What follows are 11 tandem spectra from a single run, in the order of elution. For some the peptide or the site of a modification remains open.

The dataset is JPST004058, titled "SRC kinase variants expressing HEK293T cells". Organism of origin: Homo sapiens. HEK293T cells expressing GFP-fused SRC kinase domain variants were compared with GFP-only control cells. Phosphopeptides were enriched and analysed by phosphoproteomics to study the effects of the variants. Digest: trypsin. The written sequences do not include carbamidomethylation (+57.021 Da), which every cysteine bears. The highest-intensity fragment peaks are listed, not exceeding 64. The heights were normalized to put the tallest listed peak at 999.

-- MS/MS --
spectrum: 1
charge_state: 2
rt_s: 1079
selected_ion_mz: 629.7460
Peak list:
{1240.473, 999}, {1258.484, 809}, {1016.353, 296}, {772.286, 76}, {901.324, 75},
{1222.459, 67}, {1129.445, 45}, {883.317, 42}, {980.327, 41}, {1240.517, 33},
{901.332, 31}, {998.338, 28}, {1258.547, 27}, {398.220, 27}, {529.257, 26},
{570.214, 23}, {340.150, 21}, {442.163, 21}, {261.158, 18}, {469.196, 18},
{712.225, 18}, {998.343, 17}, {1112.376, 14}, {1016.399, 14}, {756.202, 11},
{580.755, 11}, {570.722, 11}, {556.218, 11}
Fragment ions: y(3)+ +GGK 261.16 | y(4)+ +H 398.22 | y(5)+ +M 529.26 | y(6)+ +Y(ph) 772.29 | y(7)+ +E 901.32 | y(8)+ +D 1016.35 | y(9)+ +L 1129.45 | b(7)+ 998.34 | b(9)+ +GG 1112.38 | y(7)-H2O+ 883.32 | y(7)-H2O++ 442.16 | y(8)-H2O+ 998.34 | y(9)-H2O++ 556.22 | b(3)-H2O+ 340.15 | b(4)-H2O+ 469.20 | b(5)-H2O+ 712.23 | b(7)-H2O+ 980.33 | precursor-H3PO4++ 580.76 | precursor+ 1258.48
Candidate sequences:
1. ELDEY(ph)MHGGK	0.99
Mods: phosphorylation on Y5

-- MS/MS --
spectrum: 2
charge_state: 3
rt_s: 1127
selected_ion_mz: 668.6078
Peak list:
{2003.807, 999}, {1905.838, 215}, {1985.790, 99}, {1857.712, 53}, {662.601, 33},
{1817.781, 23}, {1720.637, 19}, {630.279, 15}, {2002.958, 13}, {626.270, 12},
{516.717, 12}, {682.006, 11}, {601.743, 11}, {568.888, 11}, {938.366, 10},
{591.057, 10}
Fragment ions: b(14)+ 1720.64 | b(15)+ +H 1857.71 | precursor-H2O+++ 662.60 | precursor+ 2003.81
Candidate sequences:
1. S(ph)PYGSRS(ph)PFEHSVEHK	0.20
2. S(ph)PYGSRSPFEHS(ph)VEHK	0.10
3. S(ph)PY(ph)GSRSPFEHSVEHK	0.10
4. SPY(ph)GSRS(ph)PFEHSVEHK	0.05
5. something else	0.55

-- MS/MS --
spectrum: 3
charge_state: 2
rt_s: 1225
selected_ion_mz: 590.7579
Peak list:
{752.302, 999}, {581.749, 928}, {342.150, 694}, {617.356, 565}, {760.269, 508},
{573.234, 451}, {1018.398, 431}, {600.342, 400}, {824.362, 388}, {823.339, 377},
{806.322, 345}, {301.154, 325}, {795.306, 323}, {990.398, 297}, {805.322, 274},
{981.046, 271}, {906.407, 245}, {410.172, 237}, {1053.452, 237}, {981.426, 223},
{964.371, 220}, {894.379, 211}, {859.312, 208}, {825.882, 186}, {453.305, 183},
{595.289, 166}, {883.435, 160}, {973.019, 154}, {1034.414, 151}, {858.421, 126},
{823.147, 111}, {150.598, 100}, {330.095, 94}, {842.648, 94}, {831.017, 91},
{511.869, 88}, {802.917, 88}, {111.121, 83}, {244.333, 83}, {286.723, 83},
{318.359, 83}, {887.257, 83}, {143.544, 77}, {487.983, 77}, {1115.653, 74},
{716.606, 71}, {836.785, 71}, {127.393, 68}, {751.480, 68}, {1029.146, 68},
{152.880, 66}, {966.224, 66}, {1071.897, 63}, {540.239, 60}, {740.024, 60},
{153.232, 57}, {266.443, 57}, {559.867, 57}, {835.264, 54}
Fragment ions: y(5)+ 752.30 | y(6)+ +A 823.34 | y(7)+ +A 894.38 | y(8)+ +S 981.43 | b(9)+ 1034.41 | y(6)-H2O+ 805.32 | y(6)-NH3+ 806.32 | y(8)-NH3+ 964.37 | precursor-H2O++ 581.75 | int(ASAA) 301.15
Candidate sequences:
1. QASAASY(ph)FQK	0.95
Mods: phosphorylation on Y7

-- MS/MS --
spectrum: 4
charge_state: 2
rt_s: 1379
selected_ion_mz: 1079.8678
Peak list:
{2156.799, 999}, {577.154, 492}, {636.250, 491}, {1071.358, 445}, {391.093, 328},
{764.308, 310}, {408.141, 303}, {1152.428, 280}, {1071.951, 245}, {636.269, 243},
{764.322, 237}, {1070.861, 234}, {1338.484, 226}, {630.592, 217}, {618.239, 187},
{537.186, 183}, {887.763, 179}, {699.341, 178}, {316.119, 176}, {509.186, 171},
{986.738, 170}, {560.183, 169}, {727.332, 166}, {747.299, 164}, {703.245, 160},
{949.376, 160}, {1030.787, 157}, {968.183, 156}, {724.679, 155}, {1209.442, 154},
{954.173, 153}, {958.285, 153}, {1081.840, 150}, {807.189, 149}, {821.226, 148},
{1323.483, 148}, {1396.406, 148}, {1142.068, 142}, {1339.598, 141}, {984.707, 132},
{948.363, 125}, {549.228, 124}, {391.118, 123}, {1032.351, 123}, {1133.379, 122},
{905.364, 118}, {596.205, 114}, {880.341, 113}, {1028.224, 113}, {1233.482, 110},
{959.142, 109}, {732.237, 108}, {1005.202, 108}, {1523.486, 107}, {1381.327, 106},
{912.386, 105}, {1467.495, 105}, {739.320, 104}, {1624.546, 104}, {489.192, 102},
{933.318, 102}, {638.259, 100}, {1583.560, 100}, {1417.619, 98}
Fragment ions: y(2)+ +EY(ph) 391.09 | y(4)+ +GE 577.15 | y(6)+ +DE 821.23 | y(14)+ 1523.49 | b(3)+ +DYE 408.14 | b(4)+ +E 537.19 | b(5)+ +V 636.25 | b(7)+ +GA 764.31 | b(11)+ 1152.43 | b(12)+ +G 1209.44 | b(13)+ +E 1338.48 | b(5)-H2O+ 618.24 | b(9)-H2O+ 948.36 | a(4)+ 509.19 | precursor-H2O++ 1070.86 | precursor-NH3++ 1071.36
Candidate sequences:
1. DYEEVGADSADGEDEGEEY(ph)	0.99
Mods: phosphorylation on Y19

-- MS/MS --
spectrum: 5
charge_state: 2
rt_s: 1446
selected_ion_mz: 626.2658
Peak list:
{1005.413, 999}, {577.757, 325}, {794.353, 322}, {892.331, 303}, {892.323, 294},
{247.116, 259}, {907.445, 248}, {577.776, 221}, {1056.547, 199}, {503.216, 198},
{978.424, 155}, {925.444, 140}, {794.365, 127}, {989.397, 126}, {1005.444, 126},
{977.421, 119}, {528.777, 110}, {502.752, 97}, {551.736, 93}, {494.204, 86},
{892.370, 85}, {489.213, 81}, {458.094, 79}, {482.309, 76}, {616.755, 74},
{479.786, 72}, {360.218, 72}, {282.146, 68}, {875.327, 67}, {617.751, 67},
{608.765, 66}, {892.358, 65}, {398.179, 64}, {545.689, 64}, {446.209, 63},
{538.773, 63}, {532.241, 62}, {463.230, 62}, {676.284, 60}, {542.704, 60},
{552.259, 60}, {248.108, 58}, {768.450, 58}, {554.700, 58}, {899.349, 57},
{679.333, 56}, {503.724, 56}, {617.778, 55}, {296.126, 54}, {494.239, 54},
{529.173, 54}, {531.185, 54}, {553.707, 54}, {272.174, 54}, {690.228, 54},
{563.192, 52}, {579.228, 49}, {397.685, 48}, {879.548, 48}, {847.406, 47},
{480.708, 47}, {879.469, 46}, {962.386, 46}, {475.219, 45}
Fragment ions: y(2)+ +PM 247.12 | y(4)+ +DL 475.22 | b(7)+ 892.33 | b(8)+ +L 1005.41 | b(8)++ 503.22 | b(9)++ +P 551.74 | b(6)-H3PO4+ 679.33 | b(7)-H3PO4+ 794.35 | b(7)-H3PO4++ 397.69 | b(8)-H3PO4+ 907.45 | b(8)-H2O++ 494.20 | b(9)-H3PO4++ 502.75 | a(8)+ 977.42 | precursor-NH3++ 617.75
Candidate sequences:
1. TRHNS(ph)TDLPM	0.55
2. TRHNST(ph)DLPM	0.20
3. T(ph)RHNSTDLPM	0.15

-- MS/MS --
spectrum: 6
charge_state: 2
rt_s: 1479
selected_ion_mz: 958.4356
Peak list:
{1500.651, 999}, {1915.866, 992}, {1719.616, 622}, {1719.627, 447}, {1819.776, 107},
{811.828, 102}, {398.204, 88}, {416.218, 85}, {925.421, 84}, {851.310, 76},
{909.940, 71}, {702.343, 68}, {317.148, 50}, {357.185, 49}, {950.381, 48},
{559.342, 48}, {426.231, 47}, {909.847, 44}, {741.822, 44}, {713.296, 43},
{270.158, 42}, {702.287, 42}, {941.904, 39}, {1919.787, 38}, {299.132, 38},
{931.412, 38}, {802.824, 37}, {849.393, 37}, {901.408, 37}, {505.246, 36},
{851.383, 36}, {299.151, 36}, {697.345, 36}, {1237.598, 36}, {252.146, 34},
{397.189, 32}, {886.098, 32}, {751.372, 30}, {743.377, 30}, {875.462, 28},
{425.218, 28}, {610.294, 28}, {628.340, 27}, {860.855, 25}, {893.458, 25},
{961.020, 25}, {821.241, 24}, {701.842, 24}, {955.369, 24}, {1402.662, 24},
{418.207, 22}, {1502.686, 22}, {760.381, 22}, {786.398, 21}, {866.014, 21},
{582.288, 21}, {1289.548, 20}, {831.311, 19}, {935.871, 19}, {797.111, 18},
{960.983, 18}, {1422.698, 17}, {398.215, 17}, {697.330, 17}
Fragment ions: y(3)+ +YSR 425.22 | y(5)+ +GQ 610.29 | y(6)+ +S 697.33 | y(8)+ +NN 925.42 | y(13)+ 1500.65 | b(3)+ +SQT 317.15 | b(4)+ +V 416.22 | y(13)-H3PO4++ 701.84 | y(13)-H2O++ 741.82 | y(14)-H3PO4++ 751.37 | b(4)-H2O+ 398.20 | b(6)-H3PO4+ 582.29 | b(12)-NH3+ 1289.55 | precursor+ 1915.87
Candidate sequences:
1. SQTVPS(ph)PTINNSGQYSR	0.80
2. SQTVPSPT(ph)INNSGQYSR	0.10

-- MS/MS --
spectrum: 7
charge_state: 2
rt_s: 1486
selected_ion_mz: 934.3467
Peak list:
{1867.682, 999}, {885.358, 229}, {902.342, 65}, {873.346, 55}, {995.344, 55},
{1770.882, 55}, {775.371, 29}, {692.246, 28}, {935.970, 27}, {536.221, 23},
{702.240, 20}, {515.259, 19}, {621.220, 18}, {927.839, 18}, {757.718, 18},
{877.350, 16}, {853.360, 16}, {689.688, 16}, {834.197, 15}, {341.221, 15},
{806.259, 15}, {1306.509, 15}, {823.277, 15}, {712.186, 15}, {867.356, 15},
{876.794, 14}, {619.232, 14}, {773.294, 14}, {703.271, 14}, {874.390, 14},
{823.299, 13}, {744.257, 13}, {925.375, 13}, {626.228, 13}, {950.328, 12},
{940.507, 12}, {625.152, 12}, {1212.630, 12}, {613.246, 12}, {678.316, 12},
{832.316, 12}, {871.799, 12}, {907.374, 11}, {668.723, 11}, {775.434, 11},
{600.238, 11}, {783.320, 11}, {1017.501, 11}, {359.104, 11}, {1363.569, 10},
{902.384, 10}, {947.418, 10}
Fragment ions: y(6)+ 613.25 | y(8)+ +PY 873.35 | y(17)++ 832.32 | b(8)+ 692.25 | b(9)+ +M 823.30 | b(11)+ +GD 995.34 | y(6)-H3PO4+ 515.26 | y(7)-H3PO4+ 678.32 | y(8)-H3PO4+ 775.37 | y(10)-H3PO4+ 947.42 | y(17)-H3PO4++ 783.32 | b(9)-NH3+ 806.26 | precursor-H3PO4++ 885.36 | precursor-CH4SO++ 902.34 | precursor+ 1867.68
Candidate sequences:
1. M(ox)GGGGAMNMGDPYGS(ph)GGQK	0.75
2. MGGGGAM(ox)NMGDPYGS(ph)GGQK	0.15
3. something else	0.10

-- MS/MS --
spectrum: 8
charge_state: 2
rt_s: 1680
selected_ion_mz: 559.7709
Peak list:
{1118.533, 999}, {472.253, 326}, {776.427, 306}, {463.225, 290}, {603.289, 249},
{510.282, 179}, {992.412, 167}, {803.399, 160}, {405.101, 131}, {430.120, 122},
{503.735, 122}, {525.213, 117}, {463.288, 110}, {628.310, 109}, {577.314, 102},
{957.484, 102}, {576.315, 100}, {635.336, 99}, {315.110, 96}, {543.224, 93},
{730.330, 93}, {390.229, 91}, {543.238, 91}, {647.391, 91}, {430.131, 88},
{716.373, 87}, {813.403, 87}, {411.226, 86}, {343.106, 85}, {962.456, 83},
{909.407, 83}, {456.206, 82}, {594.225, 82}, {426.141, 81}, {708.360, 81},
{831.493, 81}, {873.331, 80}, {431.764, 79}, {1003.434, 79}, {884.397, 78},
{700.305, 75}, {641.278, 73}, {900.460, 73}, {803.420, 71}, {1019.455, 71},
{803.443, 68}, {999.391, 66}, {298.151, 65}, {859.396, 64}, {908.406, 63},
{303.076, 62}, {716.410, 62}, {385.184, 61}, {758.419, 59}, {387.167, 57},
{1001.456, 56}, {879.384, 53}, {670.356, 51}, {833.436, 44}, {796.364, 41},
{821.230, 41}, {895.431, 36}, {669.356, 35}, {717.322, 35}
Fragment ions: y(4)+ 463.23 | y(5)+ +L 576.32 | y(7)+ +SL 776.43 | y(8)+ +Y(ph) 1019.46 | b(2)+ +VY(ph) 343.11 | b(3)+ +S 430.13 | b(4)+ +L 543.22 | y(7)-H2O+ 758.42 | y(8)-H2O+ 1001.46 | b(4)-H2O+ 525.21 | a(2)+ 315.11 | precursor+ 1118.53
Candidate sequences:
1. VY(ph)SLLSSNR	0.99
Mods: phosphorylation on Y2

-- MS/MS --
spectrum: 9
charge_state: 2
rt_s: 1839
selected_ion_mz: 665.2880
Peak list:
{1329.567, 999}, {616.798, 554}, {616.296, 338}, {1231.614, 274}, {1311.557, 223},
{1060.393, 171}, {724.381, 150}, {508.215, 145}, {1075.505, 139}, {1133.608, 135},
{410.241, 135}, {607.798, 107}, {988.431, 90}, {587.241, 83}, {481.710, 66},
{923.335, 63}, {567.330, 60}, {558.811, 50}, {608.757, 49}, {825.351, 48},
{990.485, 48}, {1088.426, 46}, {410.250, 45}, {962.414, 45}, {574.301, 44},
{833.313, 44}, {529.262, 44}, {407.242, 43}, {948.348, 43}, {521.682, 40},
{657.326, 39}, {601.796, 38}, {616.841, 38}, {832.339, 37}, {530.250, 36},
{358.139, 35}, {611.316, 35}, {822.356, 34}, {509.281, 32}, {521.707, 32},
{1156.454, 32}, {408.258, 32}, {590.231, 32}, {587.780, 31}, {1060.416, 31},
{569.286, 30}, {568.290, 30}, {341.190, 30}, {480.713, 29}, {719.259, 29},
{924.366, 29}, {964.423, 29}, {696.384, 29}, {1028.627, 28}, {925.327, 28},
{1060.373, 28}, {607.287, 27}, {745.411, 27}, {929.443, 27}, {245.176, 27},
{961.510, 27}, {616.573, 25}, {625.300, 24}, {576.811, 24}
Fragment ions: y(4)+ 508.22 | y(7)+ +T(ph)FS 923.34 | y(8)+ +H 1060.39 | y(9)++ +L 587.24 | b(4)+ 407.24 | b(7)+ +T(ph)FS 822.36 | y(4)-H3PO4+ 410.24 | y(7)-H3PO4+ 825.35 | y(8)-H3PO4+ 962.41 | y(8)-H3PO4++ 481.71 | y(9)-H3PO4+ 1075.51 | y(9)-NH3+ 1156.45 | b(7)-H3PO4+ 724.38 | b(9)-H3PO4+ 988.43 | precursor-H3PO4++ 616.30 | precursor+ 1329.57
Candidate sequences:
1. GVLHT(ph)FSPS(ph)PK	0.60
2. GVLHTFS(ph)PS(ph)PK	0.35

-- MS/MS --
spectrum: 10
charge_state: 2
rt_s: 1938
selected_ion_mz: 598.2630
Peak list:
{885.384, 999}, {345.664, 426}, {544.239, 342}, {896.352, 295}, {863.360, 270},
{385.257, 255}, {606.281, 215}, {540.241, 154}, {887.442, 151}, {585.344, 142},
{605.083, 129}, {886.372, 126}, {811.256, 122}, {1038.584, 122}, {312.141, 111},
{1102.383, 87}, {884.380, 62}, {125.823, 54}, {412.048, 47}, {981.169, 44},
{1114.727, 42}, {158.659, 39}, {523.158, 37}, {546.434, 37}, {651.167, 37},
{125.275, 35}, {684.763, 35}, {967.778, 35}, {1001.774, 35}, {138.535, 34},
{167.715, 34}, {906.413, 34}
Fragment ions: y(3)+ +LPR 385.26 | y(5)+ +EA 585.34 | y(7)+ +GY(ph) 885.38 | b(6)+ 811.26
Candidate sequences:
1. FYGY(ph)EALPR	0.90
Mods: phosphorylation on Y4

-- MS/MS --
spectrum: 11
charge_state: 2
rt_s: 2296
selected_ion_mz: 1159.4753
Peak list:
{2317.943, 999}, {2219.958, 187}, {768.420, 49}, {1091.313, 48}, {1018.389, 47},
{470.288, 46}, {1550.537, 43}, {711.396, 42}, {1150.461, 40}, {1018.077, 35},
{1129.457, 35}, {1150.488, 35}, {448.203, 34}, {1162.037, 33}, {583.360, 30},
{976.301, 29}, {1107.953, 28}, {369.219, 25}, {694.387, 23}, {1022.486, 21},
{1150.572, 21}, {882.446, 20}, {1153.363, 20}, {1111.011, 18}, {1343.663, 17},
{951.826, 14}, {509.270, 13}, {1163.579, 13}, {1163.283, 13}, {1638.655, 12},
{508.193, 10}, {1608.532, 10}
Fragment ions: y(4)+ 448.20 | y(8)+ 976.30 | y(9)+ +D 1091.31 | y(14)+ 1550.54 | b(7)+ 711.40 | b(8)+ +G 768.42 | b(7)-NH3+ 694.39 | precursor-H2O++ 1150.46
Candidate sequences:
1. NGILAIEGTGSDVDDDMS(ph)GDEK	0.60
2. something else	0.40